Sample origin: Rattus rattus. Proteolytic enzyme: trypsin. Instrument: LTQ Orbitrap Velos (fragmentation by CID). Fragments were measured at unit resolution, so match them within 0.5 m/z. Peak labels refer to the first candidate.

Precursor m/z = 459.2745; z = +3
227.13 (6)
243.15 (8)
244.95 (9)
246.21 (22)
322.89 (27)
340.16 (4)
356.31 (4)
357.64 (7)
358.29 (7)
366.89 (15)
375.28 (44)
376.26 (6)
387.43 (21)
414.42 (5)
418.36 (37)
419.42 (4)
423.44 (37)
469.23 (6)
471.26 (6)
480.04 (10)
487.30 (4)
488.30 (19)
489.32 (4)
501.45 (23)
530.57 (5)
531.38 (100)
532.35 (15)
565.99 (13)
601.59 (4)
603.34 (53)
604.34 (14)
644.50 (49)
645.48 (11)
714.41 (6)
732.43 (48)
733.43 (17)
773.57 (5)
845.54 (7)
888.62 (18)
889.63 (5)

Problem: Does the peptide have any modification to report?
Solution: Yes, it bears an iTRAQ 8-plex tag on the N-terminus.

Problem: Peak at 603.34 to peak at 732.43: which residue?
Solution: The gap amounts to 129.09; the matching residue is glutamate (E) at residue mass 129.04.

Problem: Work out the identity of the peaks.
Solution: 246.21 = y2 +AR, 375.28 = y3 +E, 488.30 = y4 +L, 244.95 = y4^2+, 603.34 = y5 +D, 732.43 = y6 +E, 366.89 = y6^2+, 845.54 = y7 +I, 423.44 = y7^2+, 480.04 = y8^2+ +L, 418.36 = b1 +[+304.2054]-L, 531.38 = b2 +L, 644.50 = b3 +I, 322.89 = b3^2+, 773.57 = b4 +E, 387.43 = b4^2+, 888.62 = b5 +D, 501.45 = b6^2+ +L, 565.99 = b7^2+ +E, 601.59 = b8^2+ +A, 714.41 = y6-H2O, 414.42 = y7-H2O^2+, 376.26 = y3 iso1, 419.42 = b1 iso1, 489.32 = y4 iso1, 532.35 = b2 iso1, 604.34 = y5 iso1, 645.48 = b3 iso1, 733.43 = y6 iso1, 889.63 = b5 iso1

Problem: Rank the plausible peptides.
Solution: [+304.2054]-LLIEDLEAR
Confidence: 99%

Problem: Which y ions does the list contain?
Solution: y2, y3, y4, y5, y6, y7 and y8.